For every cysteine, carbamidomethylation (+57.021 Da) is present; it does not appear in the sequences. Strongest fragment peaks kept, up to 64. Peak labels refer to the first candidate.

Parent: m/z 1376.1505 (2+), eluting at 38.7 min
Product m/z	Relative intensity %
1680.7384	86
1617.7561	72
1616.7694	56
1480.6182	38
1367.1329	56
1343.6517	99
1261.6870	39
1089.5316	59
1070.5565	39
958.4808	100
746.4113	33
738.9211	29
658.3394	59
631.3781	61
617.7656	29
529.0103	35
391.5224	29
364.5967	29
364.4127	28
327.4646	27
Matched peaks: 631.3781: y_5; 746.4113: y_6 +D; 958.4808: y_8 +PD; 1089.5316: y_9 +M; 1480.6182: y_12 +EM(ox)D; 1680.7384: y_14 +TV; 658.3394: b_6; 1070.5565: b_10; 1343.6517: p-CH4SO 2+; 1367.1329: p-NH3 2+
Match: KITEADGQNITVEM(ox)DMPDDIEITR picked at isotope +1, 0.85
Formula: C113H188N30O45S2
Calculated monoisotopic mass: 2749.2786 Da
Bonds covered: 7 of 23
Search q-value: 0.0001
Species: Anaerostipes caccae
Measured neutral mass: 2750.286 Da (M+1 peak)

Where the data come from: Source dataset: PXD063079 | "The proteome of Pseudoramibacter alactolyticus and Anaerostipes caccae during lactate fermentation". The study's record names Anaerostipes caccae and Pseudoramibacter alactolyticus. The sample: material: cells; time: mid-exponential phase. Digestion protease: trypsin. Fragmentation by HCD; spectra measured on Q Exactive.